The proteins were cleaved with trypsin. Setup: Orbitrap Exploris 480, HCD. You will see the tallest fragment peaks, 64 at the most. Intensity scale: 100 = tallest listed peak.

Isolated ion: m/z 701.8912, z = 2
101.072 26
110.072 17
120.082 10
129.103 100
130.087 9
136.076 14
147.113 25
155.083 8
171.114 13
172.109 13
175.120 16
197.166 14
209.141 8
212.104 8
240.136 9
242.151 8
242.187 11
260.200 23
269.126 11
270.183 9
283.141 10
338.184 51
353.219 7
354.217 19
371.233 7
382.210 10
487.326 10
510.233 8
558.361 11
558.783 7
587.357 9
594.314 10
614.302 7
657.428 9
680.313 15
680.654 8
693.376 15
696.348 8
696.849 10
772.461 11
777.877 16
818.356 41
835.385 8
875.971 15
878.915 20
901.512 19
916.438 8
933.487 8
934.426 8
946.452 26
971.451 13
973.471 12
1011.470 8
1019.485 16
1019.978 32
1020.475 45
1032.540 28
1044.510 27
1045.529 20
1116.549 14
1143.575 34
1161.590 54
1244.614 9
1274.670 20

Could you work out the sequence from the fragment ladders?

The precursor m/z of 701.8912 at charge 2+ translates to a neutral mass of 1401.768 Da.

y series, read from the C-terminus, starting from water plus a proton (19.018):
y1 147.113: +128.095 = K
y2 260.200: +113.087 = L/I
y? 487.326: +227.126 = a gap that may be A + R, or L/I + N, or Q + V (this step gives no order)
y? 558.361: +71.035 = A
y? 657.428: +99.067 = V
y? 772.461: +115.033 = D
y? 901.512: +129.051 = E
y? 1032.540: +131.028 = M
y? 1161.590: +129.050 = E
y? 1274.670: +113.080 = L/I
Difference between MH+ and the last y ion: 128.11 = K

b series read N-terminus first; origin at a proton (1.007):
b2 242.187: +241.180 = a gap that may be K + L/I (this step gives no order)
b3 371.233: +129.046 = E
b? 916.438: +545.205 = a stretch of undetermined residues
b? 973.471: +57.033 = G
b? 1044.510: +71.039 = A
b? 1143.575: +99.065 = V
Last b ion to MH+ minus water: 241.19 = a gap that may be K + L/I (this step gives no order)

The spectrum matches KIEMEDVAGAVIK, whose calculated mass is 1401.754 Da. Caveat: nothing in these steps tells L from I.

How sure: confident, 99%
Peak assignments:
- 129.103: y1-H2O
- 130.087: y1-NH3
- 147.113: y1
- 242.187: b2
- 260.200: y2
- 353.219: b3-H2O
- 371.233: b3
- 487.326: y5
- 558.361: y6
- 657.428: y7
- 693.376: precursor-NH3^2
- 772.461: y8
- 901.512: y9
- 916.438: b8
- 973.471: b9
- 1032.540: y10
- 1044.510: b10
- 1143.575: b11
- 1161.590: y11
- 1274.670: y12
Probable co-eluting peptide: GGPGLGSIQPGQSDYFQAVKGGGHGDYR (4+, m/z 702.09): y1 175.120, b3 212.104, b4 269.126, y2 338.184, b5 382.210, y4 510.233, y8 818.356, y9 946.452, y12 1244.614